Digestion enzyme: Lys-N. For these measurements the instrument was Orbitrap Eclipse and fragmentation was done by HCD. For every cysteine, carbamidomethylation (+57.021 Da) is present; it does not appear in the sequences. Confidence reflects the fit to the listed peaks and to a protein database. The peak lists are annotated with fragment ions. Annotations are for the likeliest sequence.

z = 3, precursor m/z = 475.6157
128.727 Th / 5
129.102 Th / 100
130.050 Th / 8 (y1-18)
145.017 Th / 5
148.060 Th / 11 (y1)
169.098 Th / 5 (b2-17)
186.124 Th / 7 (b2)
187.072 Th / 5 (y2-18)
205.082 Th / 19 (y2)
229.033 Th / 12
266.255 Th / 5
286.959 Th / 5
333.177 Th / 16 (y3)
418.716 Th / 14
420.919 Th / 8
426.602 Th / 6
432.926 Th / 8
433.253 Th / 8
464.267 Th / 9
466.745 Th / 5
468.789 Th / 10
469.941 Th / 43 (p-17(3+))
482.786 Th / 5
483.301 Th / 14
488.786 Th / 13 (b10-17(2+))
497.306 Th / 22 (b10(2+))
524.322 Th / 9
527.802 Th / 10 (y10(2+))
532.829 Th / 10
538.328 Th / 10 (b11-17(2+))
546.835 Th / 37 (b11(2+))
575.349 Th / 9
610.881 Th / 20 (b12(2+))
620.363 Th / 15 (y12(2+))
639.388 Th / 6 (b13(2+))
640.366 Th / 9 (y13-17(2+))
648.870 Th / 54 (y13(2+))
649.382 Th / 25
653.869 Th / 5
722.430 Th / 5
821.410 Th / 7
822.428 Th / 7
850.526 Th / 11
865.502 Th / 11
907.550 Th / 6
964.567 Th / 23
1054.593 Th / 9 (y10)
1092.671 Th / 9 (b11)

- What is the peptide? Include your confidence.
  KGGKGPVRNVVKGE
Conf.: 99%

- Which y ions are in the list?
  y1, y2, y3, y10, y12 and y13.

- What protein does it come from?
  Tropomodulin-2 (TMOD2, Q9NZR1), residues 157 to 170.

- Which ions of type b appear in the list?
  b2, b10, b11, b12 and b13.